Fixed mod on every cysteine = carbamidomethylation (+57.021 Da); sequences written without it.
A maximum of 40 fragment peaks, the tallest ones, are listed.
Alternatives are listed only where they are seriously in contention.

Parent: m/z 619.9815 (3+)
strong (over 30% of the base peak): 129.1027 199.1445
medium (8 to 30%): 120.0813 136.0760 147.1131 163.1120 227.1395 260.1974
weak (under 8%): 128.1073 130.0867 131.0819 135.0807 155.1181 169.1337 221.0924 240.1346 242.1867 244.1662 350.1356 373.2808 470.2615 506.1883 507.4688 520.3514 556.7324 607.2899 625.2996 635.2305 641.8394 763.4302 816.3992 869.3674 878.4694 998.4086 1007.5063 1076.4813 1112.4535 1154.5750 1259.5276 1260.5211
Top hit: (+26)-SIYGEKFEDENFILK (fairly confident, 85%)
Mass error: +1.6 ppm | Intensity explained: 79% | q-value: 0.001 | Protein: Peptidyl-prolyl cis-trans isomerase A (PPIA, P62937) | Species: Homo sapiens | Measured neutral mass: 1856.923 Da | Stretches of unproven order: S1-I2, Y3-E5, E10-N11
Interpreted peaks:
ion	m/z
immonium F	120.0813
y(1)-H2O	129.1027
y(1)-NH3	130.0867
immonium Y	136.0760
y(1)	147.1131
a(2)	199.1445
internal-YG	221.0924
b(2)	227.1395
y(2)-H2O	242.1867
y(2)	260.1974
internal-YGE	350.1356
y(3)	373.2808
internal-DENF	506.1883
y(4)	520.3514
y(10)++	641.8394
y(6)	763.4302
y(13)++	816.3992
y(7)	878.4694
y(8)	1007.5063
y(9)	1154.5750

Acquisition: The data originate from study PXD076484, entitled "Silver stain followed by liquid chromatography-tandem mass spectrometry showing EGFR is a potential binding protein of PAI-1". Species of origin: Homo sapiens. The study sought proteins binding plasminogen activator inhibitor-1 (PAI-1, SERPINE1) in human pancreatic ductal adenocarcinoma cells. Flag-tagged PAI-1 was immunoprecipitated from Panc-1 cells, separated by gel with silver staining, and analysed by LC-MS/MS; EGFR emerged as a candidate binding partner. Sample details: strain: Panc-1; material: pancreatic ductal adenocarcinoma cells; treatment: pull-down with bait Flag-PAI-1; extract: anti-Flag immunoprecipitate. Protease: trypsin. Data were collected with HCD fragmentation on Q Exactive Plus.